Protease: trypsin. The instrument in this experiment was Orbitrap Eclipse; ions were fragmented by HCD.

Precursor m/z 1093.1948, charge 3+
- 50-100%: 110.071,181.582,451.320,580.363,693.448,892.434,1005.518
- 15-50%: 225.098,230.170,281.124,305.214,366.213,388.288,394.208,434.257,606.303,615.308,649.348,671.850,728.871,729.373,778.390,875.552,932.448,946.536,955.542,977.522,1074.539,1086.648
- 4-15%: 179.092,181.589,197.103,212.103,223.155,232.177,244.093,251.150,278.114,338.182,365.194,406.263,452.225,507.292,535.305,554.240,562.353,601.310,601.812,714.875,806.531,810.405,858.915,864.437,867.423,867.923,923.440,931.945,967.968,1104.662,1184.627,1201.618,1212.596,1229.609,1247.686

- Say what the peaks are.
  - imm. H, 110.07
- internal SH-CO, 197.10
- internal PN, 212.10
- internal HL-CO, 223.16
- internal SH, 225.10
- internal NE, 244.09
- internal HL, 251.15
- internal NY, 278.11
- intact tag, 305.21
- internal ISH, 338.18
- internal HLN, 365.19
- a1, 406.26
- b1, 434.26
- y1, 451.32
- internal NISH, 452.23
- b2, 535.31
- y2-H2O, 562.35
- y2, 580.36
- b8-H2O 2+, 606.30
- b8 2+, 615.31
- b3, 649.35
- b9 2+, 671.85
- y3, 693.45
- b10 2+, 728.87
- b10 2+ isotope, 729.37
- b4, 778.39
- y4, 806.53
- b11 2+, 810.41
- b12-NH3 2+, 858.92
- a5, 864.44
- b12 2+, 867.42
- b12 2+ isotope, 867.92
- y5-H3PO4, 875.55
- b5, 892.43
- b13-NH3 2+, 923.44
- b13 2+, 931.95
- b13 2+ isotope, 932.45
- a6, 977.52
- b6, 1005.52
- b7-H2O, 1074.54
- y7-H3PO4, 1086.65
- y7, 1184.63
- y18-H3PO4 2+, 1201.62
- b8, 1229.61

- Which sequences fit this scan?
  1. (tmtpro)-ETNENISHLNYNEAC(cam)PNS(ph)IIEK(tmtpro) (0.99)

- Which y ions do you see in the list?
  y1, y2, y3, y4 and y7.

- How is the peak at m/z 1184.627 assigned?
  m/z 1184.627 is y7: the last 7 residues (PNSIIEK), charge 1+.